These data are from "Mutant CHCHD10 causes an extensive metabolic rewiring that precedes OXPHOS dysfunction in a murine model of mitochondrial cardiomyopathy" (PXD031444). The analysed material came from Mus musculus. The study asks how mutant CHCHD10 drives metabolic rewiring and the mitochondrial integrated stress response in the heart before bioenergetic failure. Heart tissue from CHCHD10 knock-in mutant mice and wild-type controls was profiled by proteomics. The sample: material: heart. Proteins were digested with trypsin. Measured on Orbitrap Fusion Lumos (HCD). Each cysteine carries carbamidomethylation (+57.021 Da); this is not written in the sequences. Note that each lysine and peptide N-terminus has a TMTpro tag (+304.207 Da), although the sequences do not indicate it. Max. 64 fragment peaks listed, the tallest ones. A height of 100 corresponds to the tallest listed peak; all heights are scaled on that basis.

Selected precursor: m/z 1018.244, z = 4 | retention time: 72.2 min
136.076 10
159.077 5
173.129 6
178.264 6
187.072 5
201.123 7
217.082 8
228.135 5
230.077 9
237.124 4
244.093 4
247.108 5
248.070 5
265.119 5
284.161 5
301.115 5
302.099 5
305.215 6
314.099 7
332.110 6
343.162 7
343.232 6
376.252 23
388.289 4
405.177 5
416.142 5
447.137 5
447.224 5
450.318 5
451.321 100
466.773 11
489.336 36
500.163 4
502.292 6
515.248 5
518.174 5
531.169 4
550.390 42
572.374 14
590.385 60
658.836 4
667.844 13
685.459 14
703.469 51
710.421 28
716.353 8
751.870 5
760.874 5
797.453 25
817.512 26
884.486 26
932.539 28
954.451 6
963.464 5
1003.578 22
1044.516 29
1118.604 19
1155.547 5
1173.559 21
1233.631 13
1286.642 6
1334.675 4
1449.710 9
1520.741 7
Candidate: ALTINDADDTDAGTYTVTVENANNLECSSCVK [99%]
Modified residues: only the fixed ones; Calculated mass: 4068.9389 Da; Backbone bonds with an ion: 20 of 31; Protein match: Titin (Ttn, A2ASS6); Measured neutral mass: 4068.947 Da
Marked peaks:
y1	451.32
y2	550.39
y3	710.42
y4	797.45
y5	884.49
y6	1044.52
y7	1173.56
y8	1286.64
b1	376.25
b2	489.34
b3	590.39
b4	703.47
b5	817.51
b6	932.54
b7	1003.58
b8	1118.60
b9	1233.63
b10	1334.68
b11	1449.71
b12	1520.74
y7-H2O	1155.55
b3-H2O	572.37
b4-H2O	685.46
internal GT	159.08
internal TV-CO	173.13
internal DA	187.07
internal TV	201.12
internal DT	217.08
internal IN	228.14
internal ND	230.08
internal TY-CO	237.12
internal EN	244.09
internal TY-H2O	247.11
internal CS	248.07
internal TY	265.12
internal NDA	301.12
internal DAD	302.10
internal DDT-H2O	314.10
internal DDT	332.11
internal IND	343.16
internal NDAD	416.14
internal DDTD	447.14
imm. Y	136.08
cleaved tag	305.22